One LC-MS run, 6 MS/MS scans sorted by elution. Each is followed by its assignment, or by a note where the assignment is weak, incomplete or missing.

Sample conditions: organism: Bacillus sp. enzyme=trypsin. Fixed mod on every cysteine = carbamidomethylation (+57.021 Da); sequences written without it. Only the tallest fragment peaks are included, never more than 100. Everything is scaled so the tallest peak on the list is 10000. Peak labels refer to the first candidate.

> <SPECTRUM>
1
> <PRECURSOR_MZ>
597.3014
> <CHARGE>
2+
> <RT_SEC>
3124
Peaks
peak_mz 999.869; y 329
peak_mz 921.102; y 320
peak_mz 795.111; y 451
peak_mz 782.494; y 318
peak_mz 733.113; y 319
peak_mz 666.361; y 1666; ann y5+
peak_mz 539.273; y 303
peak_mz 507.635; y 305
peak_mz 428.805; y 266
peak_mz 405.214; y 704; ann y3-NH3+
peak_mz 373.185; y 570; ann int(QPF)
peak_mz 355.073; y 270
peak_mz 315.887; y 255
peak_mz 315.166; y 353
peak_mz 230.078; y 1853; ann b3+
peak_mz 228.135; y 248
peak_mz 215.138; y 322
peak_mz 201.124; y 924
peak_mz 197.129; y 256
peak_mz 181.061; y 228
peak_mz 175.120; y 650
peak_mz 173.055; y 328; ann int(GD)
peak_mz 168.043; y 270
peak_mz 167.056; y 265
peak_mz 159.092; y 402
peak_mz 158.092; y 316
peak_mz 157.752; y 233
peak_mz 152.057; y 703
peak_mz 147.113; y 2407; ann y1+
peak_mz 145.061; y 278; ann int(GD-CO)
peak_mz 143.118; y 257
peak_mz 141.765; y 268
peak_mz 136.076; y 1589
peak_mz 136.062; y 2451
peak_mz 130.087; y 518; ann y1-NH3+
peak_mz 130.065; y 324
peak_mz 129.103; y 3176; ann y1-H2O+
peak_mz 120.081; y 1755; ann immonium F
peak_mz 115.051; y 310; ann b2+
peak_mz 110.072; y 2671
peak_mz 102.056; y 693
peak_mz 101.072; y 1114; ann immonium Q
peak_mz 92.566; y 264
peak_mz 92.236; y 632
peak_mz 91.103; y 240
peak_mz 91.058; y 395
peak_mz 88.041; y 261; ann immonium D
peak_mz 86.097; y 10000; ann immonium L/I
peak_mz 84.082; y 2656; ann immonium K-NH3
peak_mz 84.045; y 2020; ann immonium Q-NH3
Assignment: GGDLGQPFQFK (toss-up, 50%)

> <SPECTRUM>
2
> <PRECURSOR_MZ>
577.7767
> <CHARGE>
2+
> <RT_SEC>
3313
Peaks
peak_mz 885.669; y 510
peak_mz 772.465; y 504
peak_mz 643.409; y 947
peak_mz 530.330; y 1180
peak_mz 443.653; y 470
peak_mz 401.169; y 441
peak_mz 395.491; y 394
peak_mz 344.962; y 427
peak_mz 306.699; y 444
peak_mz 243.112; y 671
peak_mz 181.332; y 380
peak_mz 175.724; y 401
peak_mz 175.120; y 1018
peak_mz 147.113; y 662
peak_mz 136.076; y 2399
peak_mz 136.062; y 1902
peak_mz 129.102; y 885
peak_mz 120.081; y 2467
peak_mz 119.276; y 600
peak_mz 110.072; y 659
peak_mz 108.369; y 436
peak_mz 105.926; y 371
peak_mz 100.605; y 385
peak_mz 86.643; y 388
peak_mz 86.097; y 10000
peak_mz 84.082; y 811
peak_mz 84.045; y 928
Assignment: unknown

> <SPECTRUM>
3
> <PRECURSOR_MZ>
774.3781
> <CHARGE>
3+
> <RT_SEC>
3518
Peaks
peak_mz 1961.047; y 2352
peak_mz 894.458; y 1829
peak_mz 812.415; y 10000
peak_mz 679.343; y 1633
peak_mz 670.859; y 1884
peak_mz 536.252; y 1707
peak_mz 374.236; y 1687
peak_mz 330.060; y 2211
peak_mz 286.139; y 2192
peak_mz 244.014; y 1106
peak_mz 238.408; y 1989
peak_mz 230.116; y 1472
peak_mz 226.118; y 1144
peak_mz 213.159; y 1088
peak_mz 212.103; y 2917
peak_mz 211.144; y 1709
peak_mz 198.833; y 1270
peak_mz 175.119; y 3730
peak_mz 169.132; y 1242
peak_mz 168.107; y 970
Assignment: no peptide assigned

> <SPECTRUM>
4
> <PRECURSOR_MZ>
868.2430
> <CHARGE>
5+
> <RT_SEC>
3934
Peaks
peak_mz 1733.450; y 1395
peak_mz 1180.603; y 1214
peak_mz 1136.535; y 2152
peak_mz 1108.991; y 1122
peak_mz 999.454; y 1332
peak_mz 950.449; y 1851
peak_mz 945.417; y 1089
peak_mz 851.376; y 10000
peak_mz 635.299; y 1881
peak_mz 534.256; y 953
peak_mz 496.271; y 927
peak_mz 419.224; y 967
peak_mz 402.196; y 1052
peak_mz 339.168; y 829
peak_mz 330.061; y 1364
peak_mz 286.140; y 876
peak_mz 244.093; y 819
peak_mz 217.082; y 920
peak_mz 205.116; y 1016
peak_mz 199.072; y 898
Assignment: unassigned
Some peaks fit a peptide that may have been co-isolated: DTEGNVTDIAYDGLDAVSETDQSGK, charge 3, m/z 867.39; its peaks: b2+ 217.082, y4+ 419.224, y5+ 534.256, y6+ 635.299, y8+ 851.376, b9+ 945.417, y9+ 950.449

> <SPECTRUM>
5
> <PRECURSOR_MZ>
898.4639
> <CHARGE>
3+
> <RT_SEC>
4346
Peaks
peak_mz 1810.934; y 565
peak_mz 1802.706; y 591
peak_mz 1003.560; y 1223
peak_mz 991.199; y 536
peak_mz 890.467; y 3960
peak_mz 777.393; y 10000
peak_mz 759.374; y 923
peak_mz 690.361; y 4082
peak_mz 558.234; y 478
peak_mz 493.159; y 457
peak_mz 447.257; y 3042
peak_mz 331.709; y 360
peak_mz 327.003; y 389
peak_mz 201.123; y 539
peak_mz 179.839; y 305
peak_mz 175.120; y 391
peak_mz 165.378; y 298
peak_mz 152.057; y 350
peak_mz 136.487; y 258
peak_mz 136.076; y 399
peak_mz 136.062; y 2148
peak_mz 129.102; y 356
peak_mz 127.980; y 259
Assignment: not identified

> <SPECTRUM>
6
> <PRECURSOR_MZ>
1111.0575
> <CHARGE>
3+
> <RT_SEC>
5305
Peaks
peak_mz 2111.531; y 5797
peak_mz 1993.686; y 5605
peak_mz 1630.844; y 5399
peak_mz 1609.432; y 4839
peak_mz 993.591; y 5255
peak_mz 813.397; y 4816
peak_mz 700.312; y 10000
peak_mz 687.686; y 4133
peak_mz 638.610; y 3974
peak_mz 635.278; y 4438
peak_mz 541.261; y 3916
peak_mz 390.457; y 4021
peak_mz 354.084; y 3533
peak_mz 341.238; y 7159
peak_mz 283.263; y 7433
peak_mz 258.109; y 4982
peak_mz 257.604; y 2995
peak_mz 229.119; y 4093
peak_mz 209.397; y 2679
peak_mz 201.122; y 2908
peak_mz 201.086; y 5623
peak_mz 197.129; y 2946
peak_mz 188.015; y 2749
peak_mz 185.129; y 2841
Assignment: none found